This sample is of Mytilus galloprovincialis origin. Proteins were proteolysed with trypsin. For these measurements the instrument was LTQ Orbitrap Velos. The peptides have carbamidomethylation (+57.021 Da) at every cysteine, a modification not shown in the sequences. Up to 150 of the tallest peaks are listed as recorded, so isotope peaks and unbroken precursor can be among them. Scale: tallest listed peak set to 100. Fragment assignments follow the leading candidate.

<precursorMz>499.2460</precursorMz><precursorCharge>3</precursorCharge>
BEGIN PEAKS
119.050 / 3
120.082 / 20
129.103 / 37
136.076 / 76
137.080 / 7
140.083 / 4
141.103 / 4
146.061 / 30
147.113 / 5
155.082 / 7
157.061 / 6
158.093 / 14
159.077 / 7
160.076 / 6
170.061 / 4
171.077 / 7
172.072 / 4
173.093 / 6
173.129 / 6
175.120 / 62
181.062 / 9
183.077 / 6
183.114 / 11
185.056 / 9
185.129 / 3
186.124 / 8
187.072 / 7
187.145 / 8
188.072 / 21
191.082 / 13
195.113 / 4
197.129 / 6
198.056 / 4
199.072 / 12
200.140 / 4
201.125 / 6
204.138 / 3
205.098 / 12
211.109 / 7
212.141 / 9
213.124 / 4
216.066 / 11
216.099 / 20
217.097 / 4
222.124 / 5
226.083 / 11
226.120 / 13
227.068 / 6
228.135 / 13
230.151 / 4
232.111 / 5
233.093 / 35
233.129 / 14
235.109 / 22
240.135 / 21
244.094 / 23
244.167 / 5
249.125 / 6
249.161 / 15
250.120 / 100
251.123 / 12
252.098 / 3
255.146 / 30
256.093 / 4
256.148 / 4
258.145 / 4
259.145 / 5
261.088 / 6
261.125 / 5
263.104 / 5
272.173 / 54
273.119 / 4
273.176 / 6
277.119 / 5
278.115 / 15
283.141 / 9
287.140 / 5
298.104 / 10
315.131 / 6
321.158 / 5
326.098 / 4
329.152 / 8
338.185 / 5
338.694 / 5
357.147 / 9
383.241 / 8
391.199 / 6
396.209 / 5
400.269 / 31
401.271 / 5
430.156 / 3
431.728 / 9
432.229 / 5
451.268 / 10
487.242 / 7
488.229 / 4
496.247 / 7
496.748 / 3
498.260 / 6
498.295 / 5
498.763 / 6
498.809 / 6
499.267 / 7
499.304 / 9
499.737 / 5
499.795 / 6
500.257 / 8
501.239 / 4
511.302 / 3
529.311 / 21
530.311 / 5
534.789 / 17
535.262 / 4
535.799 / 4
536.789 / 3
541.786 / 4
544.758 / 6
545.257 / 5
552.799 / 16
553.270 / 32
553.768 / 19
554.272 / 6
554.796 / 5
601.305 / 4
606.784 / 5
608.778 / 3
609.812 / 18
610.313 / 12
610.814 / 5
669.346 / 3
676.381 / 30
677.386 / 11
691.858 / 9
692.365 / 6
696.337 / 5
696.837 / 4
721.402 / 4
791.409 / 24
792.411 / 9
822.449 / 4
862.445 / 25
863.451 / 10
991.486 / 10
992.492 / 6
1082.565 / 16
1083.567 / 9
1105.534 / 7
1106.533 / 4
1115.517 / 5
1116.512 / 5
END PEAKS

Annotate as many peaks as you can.
y1 +R at 175.120, y2 +P at 272.173, y3 +K at 400.269, y4 +E at 529.311, y5 +F at 676.381, y5++ at 338.694, y6 +D at 791.409, y6++ at 396.209, y7 +A at 862.445, y7++ at 431.728, y8 +E at 991.486, y8++ at 496.247, y9 +N at 1105.534, y9++ at 553.270, y10++ +I at 609.812, b2 +NY at 278.115, b3 +I at 391.199, y1-NH3 at 158.093, y2-NH3 at 255.146, y3-NH3 at 383.241, y4-H2O at 511.302, y8-H2O++ at 487.242, y9-NH3++ at 544.758, y10-NH3++ at 601.305, b2-NH3 at 261.088, a2 at 250.120, internal-AD-CO at 159.077, internal-AD at 187.072, internal-IN-CO at 200.140, internal-NE-CO at 216.099, internal-NE-H2O at 226.083, internal-IN at 228.135, internal-EK-CO at 230.151, internal-DF-CO at 235.109, internal-EK-H2O at 240.135, internal-NE at 244.094, internal-FE-CO at 249.125, internal-EK at 258.145, internal-DF at 263.104, internal-FE at 277.119, internal-NEA at 315.131, internal-NEAD at 430.156, imm(F) at 120.082, imm(Y) at 136.076, imm(Y) isotope at 137.080, a2 isotope at 251.123, y2-NH3 isotope at 256.148, y2 isotope at 273.176, y3 isotope at 401.271, y7++ isotope at 432.229, y8++ isotope at 496.748, y4 isotope at 530.311, y9-NH3++ isotope at 545.257, y9++ isotope at 553.768, y9++ 2nd isotope at 554.272, y10++ isotope at 610.313, y10++ 2nd isotope at 610.814, y5 isotope at 677.386, y6 isotope at 792.411, y7 isotope at 863.451, y8 isotope at 992.492, y9 isotope at 1106.533

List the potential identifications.
NYINEADFEKPR - near certain

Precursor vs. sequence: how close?
Taking 499.2440 as the calculated m/z, the error equals +3.9 ppm.

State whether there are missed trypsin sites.
None present.